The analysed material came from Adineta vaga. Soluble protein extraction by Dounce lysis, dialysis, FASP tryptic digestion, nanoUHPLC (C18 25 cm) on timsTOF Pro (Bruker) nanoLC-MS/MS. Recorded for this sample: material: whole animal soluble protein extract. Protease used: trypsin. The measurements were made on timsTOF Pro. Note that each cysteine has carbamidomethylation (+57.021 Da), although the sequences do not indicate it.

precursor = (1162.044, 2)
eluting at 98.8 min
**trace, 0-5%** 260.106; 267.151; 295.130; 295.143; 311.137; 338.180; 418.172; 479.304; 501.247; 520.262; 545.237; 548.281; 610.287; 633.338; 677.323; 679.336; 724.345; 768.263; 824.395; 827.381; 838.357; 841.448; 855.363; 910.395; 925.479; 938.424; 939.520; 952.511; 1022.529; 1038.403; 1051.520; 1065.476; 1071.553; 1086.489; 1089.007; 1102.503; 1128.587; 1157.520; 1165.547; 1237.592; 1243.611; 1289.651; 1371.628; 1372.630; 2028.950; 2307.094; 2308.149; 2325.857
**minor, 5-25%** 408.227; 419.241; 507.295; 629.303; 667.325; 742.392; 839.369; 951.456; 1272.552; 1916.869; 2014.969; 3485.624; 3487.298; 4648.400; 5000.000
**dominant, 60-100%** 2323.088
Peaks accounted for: y3 419.241 | y4 548.281 | y5 677.323 | y6 824.395 | y8 1086.489 | y9 1157.520 | y10 1272.552 | y11 1371.628 | y17 2028.950 | b2 295.143 | b3 408.227 | b4 507.295 | b5 667.325 | b6 724.345 | b7 839.369 | b9 1051.520 | b11 1237.592 | a2 267.151 | y11 isotope 1372.630
Candidate peptides: {"FFIVCGDIVDAFDFEEPFR": 0.99}
Modifications: only the fixed ones
Formula: C110H151N23O31S
Calculated monoisotopic mass: 2322.0667 Da
Share of listed intensity explained: 23%
Order not fixed by the main ion series: F12-D13, P17-R19